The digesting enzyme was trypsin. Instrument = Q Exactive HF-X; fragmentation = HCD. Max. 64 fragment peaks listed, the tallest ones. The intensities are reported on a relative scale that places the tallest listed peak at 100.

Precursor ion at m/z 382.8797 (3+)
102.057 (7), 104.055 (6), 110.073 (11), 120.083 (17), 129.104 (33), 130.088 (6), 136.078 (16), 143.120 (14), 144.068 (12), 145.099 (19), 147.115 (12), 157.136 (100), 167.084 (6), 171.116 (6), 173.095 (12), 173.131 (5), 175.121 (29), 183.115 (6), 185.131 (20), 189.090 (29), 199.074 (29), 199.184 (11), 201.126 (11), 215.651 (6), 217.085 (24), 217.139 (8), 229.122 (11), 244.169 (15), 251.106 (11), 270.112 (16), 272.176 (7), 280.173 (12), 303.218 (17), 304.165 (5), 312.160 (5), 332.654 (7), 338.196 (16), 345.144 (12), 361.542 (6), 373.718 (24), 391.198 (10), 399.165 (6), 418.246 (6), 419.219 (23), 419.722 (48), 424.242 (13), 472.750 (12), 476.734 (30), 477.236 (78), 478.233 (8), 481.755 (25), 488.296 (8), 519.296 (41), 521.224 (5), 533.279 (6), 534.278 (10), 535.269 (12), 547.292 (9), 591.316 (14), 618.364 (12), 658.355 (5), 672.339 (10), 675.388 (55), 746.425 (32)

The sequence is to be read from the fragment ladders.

Precursor m/z = 382.8797, charge = 3+, neutral mass = 1145.617 Da.

The y-ion series, read from the C-terminus, with a start of 19.018 (water plus a proton):
y1 147.115: +128.097 = K
y2 303.218: +156.103 = R
y3 418.246: +115.028 = D
y4 519.296: +101.050 = T
y5 618.364: +99.068 = V
y6 675.388: +57.024 = G
y7 746.425: +71.037 = A
What is left from the last y ion to MH+: 400.20 = residues left unassigned

Putting the steps together: [gap 400.20]AGVTDRK. This is not a full sequence.

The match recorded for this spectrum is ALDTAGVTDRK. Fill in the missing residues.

Gap 400.20 -> ALDT (400.196)
The peptide's calculated mass is 1145.604 Da.

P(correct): 0.99
Interpreted peaks:
a2: 157.14
y6: 675.39
y4: 519.30
y1-H2O: 129.10
y7: 746.43
y9²⁺: 481.76
y7²⁺: 373.72
b2: 185.13
y2: 303.22
y6²⁺: 338.20
y8²⁺: 424.24
y5: 618.36
internal DTAG: 345.14
y9-H2O²⁺: 472.75
y1: 147.12
y3: 418.25
y1-NH3: 130.09
y6-NH3: 658.36